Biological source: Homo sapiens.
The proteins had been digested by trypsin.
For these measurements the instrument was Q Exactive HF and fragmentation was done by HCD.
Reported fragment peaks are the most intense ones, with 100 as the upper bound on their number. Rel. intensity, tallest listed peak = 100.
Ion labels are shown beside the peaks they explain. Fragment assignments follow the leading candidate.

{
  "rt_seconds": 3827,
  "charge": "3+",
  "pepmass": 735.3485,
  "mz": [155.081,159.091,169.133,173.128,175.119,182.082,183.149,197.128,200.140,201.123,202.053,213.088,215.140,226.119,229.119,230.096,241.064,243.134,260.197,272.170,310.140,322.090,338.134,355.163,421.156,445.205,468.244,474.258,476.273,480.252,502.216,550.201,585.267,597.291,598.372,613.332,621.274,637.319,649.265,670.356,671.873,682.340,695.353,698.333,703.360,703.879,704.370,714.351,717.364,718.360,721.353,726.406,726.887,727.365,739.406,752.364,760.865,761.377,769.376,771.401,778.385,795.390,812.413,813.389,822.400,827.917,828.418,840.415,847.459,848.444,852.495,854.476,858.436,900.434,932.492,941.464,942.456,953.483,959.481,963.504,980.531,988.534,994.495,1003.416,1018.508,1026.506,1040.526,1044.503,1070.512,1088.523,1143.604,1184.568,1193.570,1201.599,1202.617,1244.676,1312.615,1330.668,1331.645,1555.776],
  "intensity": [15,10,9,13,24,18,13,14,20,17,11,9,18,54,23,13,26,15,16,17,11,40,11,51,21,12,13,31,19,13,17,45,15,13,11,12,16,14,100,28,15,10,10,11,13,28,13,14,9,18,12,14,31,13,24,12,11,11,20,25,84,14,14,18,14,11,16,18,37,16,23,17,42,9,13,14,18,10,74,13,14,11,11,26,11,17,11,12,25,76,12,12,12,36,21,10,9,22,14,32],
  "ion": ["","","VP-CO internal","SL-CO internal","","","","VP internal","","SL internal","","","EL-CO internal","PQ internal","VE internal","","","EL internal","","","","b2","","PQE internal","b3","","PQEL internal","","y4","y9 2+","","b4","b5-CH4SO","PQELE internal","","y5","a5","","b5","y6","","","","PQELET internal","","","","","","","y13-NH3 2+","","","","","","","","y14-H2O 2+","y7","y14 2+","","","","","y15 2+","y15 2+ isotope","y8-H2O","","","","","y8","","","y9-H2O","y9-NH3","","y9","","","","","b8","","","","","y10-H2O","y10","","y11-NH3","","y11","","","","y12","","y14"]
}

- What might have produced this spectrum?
  C[+71.0371]M[+15.9949]VEVPQELETSTGHSLEK (fairly confident)

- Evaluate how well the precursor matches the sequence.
  Expected m/z 735.3452; deviation +4.5 ppm.

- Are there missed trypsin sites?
  The peptide contains none.

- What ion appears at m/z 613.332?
  That's y5 at m/z 613.332, in other words the last 5 residues (HSLEK), charge 1+.

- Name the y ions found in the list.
  y4, y5, y6, y7, y8, y9, y10, y11, y12, y14 and y15.